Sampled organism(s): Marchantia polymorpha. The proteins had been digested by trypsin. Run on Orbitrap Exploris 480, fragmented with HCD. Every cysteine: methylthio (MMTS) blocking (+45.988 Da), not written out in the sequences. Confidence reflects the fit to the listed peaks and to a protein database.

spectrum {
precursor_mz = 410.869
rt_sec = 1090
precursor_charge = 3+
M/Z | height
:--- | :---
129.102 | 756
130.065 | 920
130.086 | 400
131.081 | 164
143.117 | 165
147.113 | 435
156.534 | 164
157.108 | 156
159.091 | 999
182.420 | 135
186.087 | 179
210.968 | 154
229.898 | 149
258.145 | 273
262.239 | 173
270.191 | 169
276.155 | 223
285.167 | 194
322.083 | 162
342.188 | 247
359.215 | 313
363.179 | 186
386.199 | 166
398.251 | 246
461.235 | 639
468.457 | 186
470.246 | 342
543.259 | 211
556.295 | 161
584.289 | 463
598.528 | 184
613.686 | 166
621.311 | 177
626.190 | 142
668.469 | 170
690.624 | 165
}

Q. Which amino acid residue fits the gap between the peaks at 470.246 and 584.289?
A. Between the peaks lies a gap of 114.043, matching asparagine (N), for which the residue mass is 114.043.

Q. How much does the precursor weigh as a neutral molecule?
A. With 1.00728 as the proton mass, (m/z − 1.00728) × 3 = 1229.585 Da.

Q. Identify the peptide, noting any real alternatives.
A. RQGQNWGQEK (confidence 99%)

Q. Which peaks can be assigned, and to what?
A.
159.091  imm(W)
129.102  y1-H2O
461.235  y4
584.289  b5
147.113  y1
130.086  y1-NH3
470.246  b4
258.145  y2-H2O
342.188  b3
276.155  y2
285.167  b2
186.087  internal QG
386.199  y3-H2O
556.295  a5

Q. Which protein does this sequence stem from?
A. Uncharacterized protein (AXG93_3218s1090, A0A176WH35), residues 554 to 563 (other genes whose proteins hold it: 1).